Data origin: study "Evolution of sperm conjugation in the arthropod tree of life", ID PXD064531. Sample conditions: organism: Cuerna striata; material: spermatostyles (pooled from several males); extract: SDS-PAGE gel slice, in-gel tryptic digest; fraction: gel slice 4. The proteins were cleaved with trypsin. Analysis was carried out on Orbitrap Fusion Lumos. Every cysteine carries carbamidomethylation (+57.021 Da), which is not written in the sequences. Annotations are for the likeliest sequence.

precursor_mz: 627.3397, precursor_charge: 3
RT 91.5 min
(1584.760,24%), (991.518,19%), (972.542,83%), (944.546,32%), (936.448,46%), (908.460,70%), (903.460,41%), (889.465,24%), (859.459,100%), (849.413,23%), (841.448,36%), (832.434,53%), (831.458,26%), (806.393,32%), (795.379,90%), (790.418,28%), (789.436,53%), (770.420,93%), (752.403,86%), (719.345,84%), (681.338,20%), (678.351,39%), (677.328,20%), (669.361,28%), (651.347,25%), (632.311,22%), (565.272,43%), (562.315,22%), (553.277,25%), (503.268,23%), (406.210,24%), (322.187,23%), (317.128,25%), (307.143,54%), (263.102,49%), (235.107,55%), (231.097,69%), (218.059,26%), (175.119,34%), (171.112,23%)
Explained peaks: y2 +CK (307.143) | y3 +V (406.210) | y4 +F (553.277) | y5 +Q (681.338) | y6 +N (795.379) | y7 +L (908.460) | b9 (859.459) | b10 +L (972.542) | b7-H2O (669.361) | b9-H2O (841.448) | a9 (831.458) | a10 (944.546)
Candidate sequences:
1. RGISATTTALLNQFVCK, fairly high, 90%
Molecular formula: C81H138N24O25S | Calculated mass: 1878.9986 Da | Precursor mass error: -0.7 ppm | Share of listed intensity explained: 35% | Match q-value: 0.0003 | Order not fixed by the main ion series: R1-A9, C16-K17